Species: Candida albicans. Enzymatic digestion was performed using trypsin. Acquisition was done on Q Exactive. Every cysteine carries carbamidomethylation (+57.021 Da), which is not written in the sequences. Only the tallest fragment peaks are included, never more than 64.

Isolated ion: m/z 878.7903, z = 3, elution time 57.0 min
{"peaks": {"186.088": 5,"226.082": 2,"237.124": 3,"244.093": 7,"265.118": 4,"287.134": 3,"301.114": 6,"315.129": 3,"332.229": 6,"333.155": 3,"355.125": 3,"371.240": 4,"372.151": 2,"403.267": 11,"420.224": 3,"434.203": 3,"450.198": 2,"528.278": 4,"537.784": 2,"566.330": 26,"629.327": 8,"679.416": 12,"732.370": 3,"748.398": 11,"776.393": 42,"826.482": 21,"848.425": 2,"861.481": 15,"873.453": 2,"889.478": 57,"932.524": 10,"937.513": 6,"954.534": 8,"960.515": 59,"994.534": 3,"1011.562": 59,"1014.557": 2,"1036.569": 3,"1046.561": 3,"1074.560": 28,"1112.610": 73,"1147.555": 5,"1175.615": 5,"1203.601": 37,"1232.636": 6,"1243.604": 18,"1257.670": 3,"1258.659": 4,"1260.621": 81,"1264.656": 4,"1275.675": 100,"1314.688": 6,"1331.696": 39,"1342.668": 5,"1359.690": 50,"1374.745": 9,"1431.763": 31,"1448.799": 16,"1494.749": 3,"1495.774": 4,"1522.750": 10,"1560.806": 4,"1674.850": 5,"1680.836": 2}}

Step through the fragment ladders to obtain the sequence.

From precursor m/z 878.7903 and charge 3+, the neutral mass comes to 2633.349 Da.

The y ions, taken from the C-terminus, build up from water plus a proton (19.018):
y(n) 332.229: +313.211 = a gap (residues unknown)
y(n) 403.267: +71.038 = A
y(n) 566.330: +163.063 = Y
y(n) 679.416: +113.086 = L/I
y(n) 826.482: +147.066 = F
y(n) 954.534: +128.052 = Q
y(n) 1011.562: +57.028 = G
y(n) 1112.610: +101.048 = T
y(n) 1275.675: +163.065 = Y
y(n) 1374.745: +99.070 = V
y(n) 1431.763: +57.018 = G
y(n) 1560.806: +129.043 = E
y(n) 1674.850: +114.044 = N
Last y -> MH+ (whole peptide): 959.51 = a gap (residues unknown)

The b ladder begins at 1.007 (a proton) and is read from the N-terminus:
b(n) 528.278: +527.271 = a gap (residues unknown)
b(n) 629.327: +101.049 = T
b(n) 776.393: +147.066 = F
b(n) 889.478: +113.085 = L/I
b(n) 960.515: +71.037 = A
b(n) 1074.560: +114.045 = N
b(n) 1203.601: +129.041 = E
b(n) 1260.621: +57.020 = G
b(n) 1359.690: +99.069 = V
b(n) 1522.750: +163.060 = Y
b(n) 1680.836: +158.086 = a gap (could be A + S, or G + T, in either order)

Reading, N- to C-terminus: [527.271 Da]TFLANEGVYTGQFLYA[313.211 Da] (unresolved stretches are given as masses). I and L are not distinguished.

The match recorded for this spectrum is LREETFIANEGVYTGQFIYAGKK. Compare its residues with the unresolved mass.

527.271: LREE, 527.270 by calculation
313.211: GKK, 313.211 by calculation
Total: 2633.349 Da calculated, 2633.349 Da from the precursor.

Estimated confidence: confident
Assigned peaks:
332.229: y3
403.267: y4
566.330: y5
679.416: y6
826.482: y7
954.534: y8
1011.562: y9
1112.610: y10
1275.675: y11
1374.745: y12
1431.763: y13
1560.806: y14
1674.850: y15
873.453: y16++
528.278: b4
629.327: b5
776.393: b6
889.478: b7
960.515: b8
1074.560: b9
537.784: b9++
1203.601: b10
1260.621: b11
1359.690: b12
1522.750: b13
1680.836: b15
937.513: y8-NH3
994.534: y9-NH3
1257.670: y11-H2O
1258.659: y11-NH3
1243.604: b11-NH3
1342.668: b12-NH3
371.240: a3
748.398: a6
861.481: a7
932.524: a8
1046.561: a9
1232.636: a11
1331.696: a12
186.088: int(AN)
226.082: int(NE-H2O)
237.124: int(YT-CO)
244.093: int(NE)
265.118: int(YT)
287.134: int(TGQ)
301.114: int(NEG)
315.129: int(ANE)
333.155: int(GQF)
372.151: int(ANEG)
420.224: int(YAGK)
434.203: int(TGQF)
450.198: int(YTGQ)